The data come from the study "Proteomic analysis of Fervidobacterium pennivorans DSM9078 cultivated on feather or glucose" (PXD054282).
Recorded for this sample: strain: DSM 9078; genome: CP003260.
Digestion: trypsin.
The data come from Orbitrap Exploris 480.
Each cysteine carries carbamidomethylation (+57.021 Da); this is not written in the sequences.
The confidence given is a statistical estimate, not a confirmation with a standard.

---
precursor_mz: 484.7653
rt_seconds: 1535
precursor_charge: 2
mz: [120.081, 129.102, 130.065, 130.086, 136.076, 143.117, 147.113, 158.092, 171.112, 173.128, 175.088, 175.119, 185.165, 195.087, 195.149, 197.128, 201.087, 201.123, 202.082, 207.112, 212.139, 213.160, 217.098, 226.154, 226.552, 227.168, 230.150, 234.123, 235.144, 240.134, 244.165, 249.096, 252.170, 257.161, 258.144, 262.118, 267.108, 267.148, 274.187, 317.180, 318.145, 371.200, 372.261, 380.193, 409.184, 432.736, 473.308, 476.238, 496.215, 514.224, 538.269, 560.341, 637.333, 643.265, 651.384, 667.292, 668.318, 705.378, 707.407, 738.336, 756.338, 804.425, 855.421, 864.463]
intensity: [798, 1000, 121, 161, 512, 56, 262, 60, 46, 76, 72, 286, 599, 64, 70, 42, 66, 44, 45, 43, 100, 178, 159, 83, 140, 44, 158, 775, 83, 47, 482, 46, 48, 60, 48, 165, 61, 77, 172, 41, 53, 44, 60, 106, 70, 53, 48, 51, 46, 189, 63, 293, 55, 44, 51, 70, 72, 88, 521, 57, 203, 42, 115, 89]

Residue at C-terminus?
Lysine, written K.

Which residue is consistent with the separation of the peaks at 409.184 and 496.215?
The gap comes to 87.031. The residue that fits is serine (S), residue mass 87.032.

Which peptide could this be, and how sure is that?
1. NFFSTKPK, 0.99

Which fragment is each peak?
mz,ion
147.113,y1 +K
244.165,y2 +P
372.261,y3 +K
473.308,y4 +T
560.341,y5 +S
707.407,y6 +F
262.118,b2 +NF
409.184,b3 +F
496.215,b4 +S
129.102,y1-H2O
130.086,y1-NH3
226.154,y2-H2O
234.123,a2
317.180,internal STK
120.081,Imm-F